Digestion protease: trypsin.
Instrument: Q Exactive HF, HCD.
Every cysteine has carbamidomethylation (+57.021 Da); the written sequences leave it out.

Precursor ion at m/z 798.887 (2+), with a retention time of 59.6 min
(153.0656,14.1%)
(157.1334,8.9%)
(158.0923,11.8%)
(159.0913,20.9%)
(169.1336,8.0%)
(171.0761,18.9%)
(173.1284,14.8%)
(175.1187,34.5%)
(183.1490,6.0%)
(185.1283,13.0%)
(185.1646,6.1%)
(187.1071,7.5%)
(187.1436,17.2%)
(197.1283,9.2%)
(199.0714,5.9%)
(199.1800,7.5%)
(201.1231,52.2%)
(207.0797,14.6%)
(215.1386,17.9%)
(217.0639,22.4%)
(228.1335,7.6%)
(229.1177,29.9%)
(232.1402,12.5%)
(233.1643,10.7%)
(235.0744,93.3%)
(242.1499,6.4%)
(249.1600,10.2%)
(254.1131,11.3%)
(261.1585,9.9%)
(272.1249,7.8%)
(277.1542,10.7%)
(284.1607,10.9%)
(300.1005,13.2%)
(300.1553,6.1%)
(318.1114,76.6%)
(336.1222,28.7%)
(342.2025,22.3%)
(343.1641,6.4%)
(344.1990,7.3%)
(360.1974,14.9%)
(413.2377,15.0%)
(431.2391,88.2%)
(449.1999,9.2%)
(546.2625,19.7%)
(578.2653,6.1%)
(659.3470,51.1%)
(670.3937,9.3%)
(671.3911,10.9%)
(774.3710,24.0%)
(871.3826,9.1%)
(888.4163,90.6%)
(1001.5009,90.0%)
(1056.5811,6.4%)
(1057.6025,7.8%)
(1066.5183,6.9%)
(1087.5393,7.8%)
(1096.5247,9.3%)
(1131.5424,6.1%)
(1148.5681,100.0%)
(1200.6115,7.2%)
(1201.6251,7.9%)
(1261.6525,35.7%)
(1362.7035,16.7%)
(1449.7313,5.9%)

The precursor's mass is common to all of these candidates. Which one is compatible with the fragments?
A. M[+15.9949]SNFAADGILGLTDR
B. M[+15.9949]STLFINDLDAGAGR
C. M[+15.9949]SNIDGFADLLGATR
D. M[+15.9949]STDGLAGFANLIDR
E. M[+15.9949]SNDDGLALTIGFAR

B, namely M[+15.9949]STLFINDLDAGAGR. b and y ions with a match: 4 for A, 15 for B, 4 for C, 6 for D and 4 for E.

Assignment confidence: firm, 99%
Assigned peaks: 175.1187: y1; 232.1402: y2; 360.1974: y4; 431.2391: y5; 546.2625: y6; 659.3470: y7; 774.3710: y8; 888.4163: y9; 1001.5009: y10; 1148.5681: y11; 1261.6525: y12; 1362.7035: y13; 1449.7313: y14; 235.0744: b2; 336.1222: b3; 158.0923: y1-NH3; 871.3826: y9-NH3; 1131.5424: y11-NH3; 171.0761: b2-CH4SO; 217.0639: b2-H2O; 272.1249: b3-CH4SO; 318.1114: b3-H2O; 578.2653: b5-H2O; 207.0797: a2; 187.1436: internal TL-CO; 197.1283: internal TL-H2O; 201.1231: internal DL-CO; 215.1386: internal TL; 228.1335: internal IN; 229.1177: internal DL; 233.1643: internal LF-CO; 261.1585: internal LF; 300.1553: internal LDA